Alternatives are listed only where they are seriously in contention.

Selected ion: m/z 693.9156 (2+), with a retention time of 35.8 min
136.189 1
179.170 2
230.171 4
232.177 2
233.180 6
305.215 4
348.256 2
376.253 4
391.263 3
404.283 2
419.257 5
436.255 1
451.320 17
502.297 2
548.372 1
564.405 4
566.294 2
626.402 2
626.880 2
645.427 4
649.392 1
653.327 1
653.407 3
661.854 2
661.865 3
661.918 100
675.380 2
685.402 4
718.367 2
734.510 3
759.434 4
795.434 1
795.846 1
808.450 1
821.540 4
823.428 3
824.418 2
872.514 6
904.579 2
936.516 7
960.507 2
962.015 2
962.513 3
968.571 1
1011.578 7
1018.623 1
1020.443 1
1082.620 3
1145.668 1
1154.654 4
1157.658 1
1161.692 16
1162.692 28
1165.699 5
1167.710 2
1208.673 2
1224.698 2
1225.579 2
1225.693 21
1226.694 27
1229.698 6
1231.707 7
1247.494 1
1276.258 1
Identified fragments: y1 +K(tmtpro) = 451.320, y2 +I = 564.405, y4 +GL = 734.510, y5 +S = 821.540, y6 +M(ox) = 968.571, b1 +(tmtpro)-N = 419.257, b2 +M(ox) = 566.294, b3 +S = 653.327, b5 +GL = 823.428, b6 +I = 936.516, y6-64 = 904.579, b2-64 = 502.297, b5-64 = 759.434, b6-64 = 872.514, a1 = 391.263, a5 = 795.434, prec-64(2+) = 661.918, prec-17(2+) = 685.402, whole tag = 305.215
Sequences that fit:
1) (tmtpro)-NM(ox)SGLIK(tmtpro) (0.90)
Theoretical neutral mass: 1385.8198 Da | Precursor error: -2.2 ppm | Intensity explained: 47% | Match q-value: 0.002 | Source protein: Focadhesin (Focad, A2AKG8) | Residues: 97-103 | Organism: Mus musculus | Order taken from the database: G4-L5

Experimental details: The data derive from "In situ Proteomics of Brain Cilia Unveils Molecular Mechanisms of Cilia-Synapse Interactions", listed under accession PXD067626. The origin of the sample is Mus musculus. The sample: extract: streptavidin-enriched biotinylated proteins; fraction: fraction 8. Proteins were cut into peptides with trypsin. Which fragmentation method? HCD.